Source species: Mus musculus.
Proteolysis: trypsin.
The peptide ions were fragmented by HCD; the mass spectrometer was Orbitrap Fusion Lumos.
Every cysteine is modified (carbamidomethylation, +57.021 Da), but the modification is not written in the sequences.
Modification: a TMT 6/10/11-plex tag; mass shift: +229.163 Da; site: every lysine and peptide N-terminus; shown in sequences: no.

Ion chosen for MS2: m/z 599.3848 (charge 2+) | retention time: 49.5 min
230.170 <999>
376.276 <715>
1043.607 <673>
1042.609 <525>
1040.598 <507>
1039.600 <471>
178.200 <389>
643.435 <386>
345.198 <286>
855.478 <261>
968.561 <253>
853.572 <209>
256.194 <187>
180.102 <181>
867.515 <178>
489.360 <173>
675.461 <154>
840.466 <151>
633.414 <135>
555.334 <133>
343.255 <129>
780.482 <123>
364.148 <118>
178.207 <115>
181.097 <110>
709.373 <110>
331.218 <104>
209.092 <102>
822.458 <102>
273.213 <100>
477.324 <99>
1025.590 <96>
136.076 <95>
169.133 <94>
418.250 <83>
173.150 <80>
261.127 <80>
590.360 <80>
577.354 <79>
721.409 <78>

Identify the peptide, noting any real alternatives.
#1 DPLPAVK | probable

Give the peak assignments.
376.276: y1
643.435: y4
853.572: y6
345.198: b1
555.334: b3
230.170: intact tag